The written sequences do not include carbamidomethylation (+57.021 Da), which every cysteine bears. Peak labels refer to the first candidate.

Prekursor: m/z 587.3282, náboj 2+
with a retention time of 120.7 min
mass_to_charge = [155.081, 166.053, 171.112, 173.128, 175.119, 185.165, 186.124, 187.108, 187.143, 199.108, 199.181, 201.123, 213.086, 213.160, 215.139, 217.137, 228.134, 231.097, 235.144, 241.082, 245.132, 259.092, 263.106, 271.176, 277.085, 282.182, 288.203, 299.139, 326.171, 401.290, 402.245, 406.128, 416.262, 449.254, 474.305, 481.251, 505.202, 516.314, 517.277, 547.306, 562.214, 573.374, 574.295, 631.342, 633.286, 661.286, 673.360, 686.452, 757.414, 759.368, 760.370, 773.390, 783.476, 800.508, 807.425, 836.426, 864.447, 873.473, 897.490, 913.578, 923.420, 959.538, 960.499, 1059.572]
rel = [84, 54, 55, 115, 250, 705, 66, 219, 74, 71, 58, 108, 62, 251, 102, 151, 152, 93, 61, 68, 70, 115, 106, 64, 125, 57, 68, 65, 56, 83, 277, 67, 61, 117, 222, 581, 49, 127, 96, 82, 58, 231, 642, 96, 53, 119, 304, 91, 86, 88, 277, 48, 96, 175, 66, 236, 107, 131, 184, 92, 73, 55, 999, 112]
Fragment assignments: {"175.12": "y1+", "185.17": "a2+", "213.16": "b2+", "271.18": "y2-NH3+", "288.20": "y2+", "416.26": "y4+", "449.25": "y9-CH4SO++", "481.25": "y9++", "547.31": "y5+", "807.43": "y7+", "864.45": "y8+"}
Putative IDs:
* IVPGM(ox)LMGALR [high, 85%]
* IVPGMLM(ox)GALR [very low, 10%]
The peaks do not settle the modification site.
PTMs: oxidation on M5
Molecular formula: C51H92N14O13S2
Error: +0.7 ppm
Intensity explained: 24%
Bond coverage: 7 of 10
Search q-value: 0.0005
From protein: Dihydroxy-acid dehydratase (ilvD, O67009)
Protein positions: 124-134
Precursor neutral mass: 1172.642 Da
Residues whose order the peaks leave open: I1-V2, M5-L6, G8-A9
Likely co-fragmented peptide: M(ox)EEVGVVYYVGDGVAR [z=3] - b2+ 277.09, y4+ 402.25, b3+ 406.13, y5+ 517.28, y6+ 574.30, b6+ 661.29, y7+ 673.36, y8+ 836.43, b8+ 923.42

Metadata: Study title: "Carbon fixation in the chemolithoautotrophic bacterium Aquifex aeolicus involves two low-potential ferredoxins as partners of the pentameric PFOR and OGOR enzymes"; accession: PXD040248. Sample organism: Aquifex aeolicus. Recorded for this sample: strain: VF5; material: cells; medium: SME mineral medium with thiosulfate under H2/CO2; time: late exponential phase; extract: total protein extract (5% SDS), S-Trap digestion. Digested with trypsin. These are HCD spectra acquired on Q Exactive.